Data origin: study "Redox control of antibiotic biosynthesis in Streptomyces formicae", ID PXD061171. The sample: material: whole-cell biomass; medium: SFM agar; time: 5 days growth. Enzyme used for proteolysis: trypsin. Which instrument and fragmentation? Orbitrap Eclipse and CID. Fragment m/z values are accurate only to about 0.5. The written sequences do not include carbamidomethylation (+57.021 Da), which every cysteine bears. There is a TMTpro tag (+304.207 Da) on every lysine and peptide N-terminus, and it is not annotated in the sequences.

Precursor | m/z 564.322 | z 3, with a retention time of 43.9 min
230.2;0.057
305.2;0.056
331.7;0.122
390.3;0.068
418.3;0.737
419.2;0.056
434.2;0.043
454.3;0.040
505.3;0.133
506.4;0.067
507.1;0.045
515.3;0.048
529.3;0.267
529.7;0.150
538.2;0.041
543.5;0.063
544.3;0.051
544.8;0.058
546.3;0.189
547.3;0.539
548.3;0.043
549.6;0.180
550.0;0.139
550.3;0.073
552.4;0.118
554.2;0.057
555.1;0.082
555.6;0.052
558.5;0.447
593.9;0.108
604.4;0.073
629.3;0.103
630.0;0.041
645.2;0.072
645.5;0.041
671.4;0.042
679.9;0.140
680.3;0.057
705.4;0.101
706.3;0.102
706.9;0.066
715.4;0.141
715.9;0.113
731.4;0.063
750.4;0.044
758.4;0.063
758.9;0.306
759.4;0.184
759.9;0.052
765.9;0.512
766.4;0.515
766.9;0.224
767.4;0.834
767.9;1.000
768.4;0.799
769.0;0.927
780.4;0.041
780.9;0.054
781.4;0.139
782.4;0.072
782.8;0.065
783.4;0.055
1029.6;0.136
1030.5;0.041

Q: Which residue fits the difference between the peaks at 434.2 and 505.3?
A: The difference is 71.1, which corresponds to alanine (A), residue mass 71.0.

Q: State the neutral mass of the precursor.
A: The expression (m/z − 1.00728) × 3 evaluates to 1689.944 Da.

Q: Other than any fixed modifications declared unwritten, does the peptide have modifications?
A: No reportable modification.

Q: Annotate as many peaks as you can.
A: y4 at 434.2, y5 at 505.3, y6 at 604.4, y7 at 705.4, y10 at 1029.6, y10 2+ at 515.3, b3 2+ at 331.7, b4 at 759.4, b9 2+ at 629.3, b10 2+ at 679.9, b11 2+ at 715.4, b12 2+ at 758.9, b11-H2O 2+ at 706.3, p-H2O 3+ at 558.5, y10 isotope at 1030.5

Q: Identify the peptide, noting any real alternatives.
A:
- NSRPNLTVATASR (very strong)

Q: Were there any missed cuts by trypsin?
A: The peptide contains none.

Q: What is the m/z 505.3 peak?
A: m/z 505.3 corresponds to y5, i.e. the last 5 residues (ATASR), charge 1+.

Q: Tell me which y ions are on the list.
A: y4, y5, y6, y7 and y10.

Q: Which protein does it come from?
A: Choline dehydrogenase (KY5_7983c, A0A291QMQ5), residues 207 to 219.